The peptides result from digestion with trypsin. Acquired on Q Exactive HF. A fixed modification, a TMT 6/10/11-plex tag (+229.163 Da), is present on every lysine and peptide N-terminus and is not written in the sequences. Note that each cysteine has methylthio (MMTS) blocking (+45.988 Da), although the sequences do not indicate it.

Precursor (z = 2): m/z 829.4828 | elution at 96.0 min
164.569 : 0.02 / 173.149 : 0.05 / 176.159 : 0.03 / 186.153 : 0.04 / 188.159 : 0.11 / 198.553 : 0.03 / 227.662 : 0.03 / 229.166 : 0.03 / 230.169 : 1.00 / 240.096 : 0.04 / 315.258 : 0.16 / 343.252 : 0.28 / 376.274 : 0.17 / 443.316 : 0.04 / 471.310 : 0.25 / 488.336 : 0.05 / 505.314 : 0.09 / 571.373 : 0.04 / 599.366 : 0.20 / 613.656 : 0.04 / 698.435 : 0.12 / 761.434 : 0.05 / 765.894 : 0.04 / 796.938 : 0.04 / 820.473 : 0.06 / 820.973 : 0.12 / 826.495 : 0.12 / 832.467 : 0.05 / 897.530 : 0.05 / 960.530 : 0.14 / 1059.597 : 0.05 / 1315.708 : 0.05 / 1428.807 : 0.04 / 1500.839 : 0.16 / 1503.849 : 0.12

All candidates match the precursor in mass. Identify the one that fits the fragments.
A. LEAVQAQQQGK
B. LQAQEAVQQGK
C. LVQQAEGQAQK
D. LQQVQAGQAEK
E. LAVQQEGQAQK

Choice D (LQQVQAGQAEK).

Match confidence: secure, 99%
What each peak is: y1 (376.27); y2 (505.31); y5 (761.43); y6 (832.47); y7 (960.53); y8 (1059.60); y10 (1315.71); b1 (343.25); b2 (471.31); b3 (599.37); b4 (698.44); b5 (826.50); b6 (897.53); a1 (315.26); a2 (443.32); a3 (571.37); precursor-H2O²⁺ (820.47); precursor-NH3²⁺ (820.97); tag ion (230.17)